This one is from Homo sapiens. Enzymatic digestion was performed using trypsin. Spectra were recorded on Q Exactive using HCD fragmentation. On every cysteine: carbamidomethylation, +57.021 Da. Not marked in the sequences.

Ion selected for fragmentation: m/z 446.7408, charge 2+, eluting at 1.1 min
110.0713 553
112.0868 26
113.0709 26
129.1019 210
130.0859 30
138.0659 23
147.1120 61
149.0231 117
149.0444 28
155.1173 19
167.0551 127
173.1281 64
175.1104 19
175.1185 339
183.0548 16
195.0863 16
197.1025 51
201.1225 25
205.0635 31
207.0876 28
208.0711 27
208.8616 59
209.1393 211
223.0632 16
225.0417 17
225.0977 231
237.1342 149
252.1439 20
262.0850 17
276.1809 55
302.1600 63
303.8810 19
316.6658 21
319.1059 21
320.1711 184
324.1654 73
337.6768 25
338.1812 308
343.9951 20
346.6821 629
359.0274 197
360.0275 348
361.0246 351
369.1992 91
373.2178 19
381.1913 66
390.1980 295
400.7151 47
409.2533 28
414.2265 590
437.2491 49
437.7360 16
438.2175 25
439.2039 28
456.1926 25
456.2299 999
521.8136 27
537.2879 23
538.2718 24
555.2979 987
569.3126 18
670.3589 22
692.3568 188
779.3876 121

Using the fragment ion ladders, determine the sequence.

Charge 2+ and m/z 446.7408 put the neutral mass of the precursor at 891.467 Da.

The y series goes from the C-terminus, and its starting value is water plus a proton (19.018):
y1 175.1185: +156.1007 = R
y3 369.1992: +194.0807 = a gap, perhaps G + H
y4 456.2299: +87.0307 = S
y5 555.2979: +99.0680 = V
y6 692.3568: +137.0589 = H
y7 779.3876: +87.0308 = S
Last y -> MH+ (whole peptide): 113.09 = L/I

b ladder from the N-terminus, baseline proton = 1.007:
b2 201.1225: +200.1152 = a gap, perhaps L/I + S, or T + V
b3 338.1812: +137.0587 = H
b4 437.2491: +99.0679 = V

So far the sequence reads LSHVS<gap 194.0807>R, with masses in place of the unread parts. Read L as L or I.

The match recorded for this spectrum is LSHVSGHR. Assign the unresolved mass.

GH accounts for the 194.0807 gap (calc. 194.080).
The peptide's calculated mass is 891.467 Da.

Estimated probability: 0.99
What each peak is: 175.1185 [y1] | 369.1992 [y3] | 456.2299 [y4] | 555.2979 [y5] | 692.3568 [y6] | 346.6821 [y6++] | 779.3876 [y7] | 390.1980 [y7++] | 201.1225 [b2] | 338.1812 [b3] | 437.2491 [b4] | 438.2175 [y4-H2O] | 439.2039 [y4-NH3] | 537.2879 [y5-H2O] | 538.2718 [y5-NH3] | 337.6768 [y6-H2O++] | 381.1913 [y7-H2O++] | 320.1711 [b3-H2O] | 173.1281 [a2] | 409.2533 [a4] | 437.7360 [prec-H2O++] | 195.0863 [internal-GH] | 197.1025 [internal-SH-CO] | 207.0876 [internal-SH-H2O] | 209.1393 [internal-HV-CO] | 225.0977 [internal-SH] | 237.1342 [internal-HV] | 324.1654 [internal-SHV] | 110.0713 [imm. H] | 112.0868 [imm. R-NH3]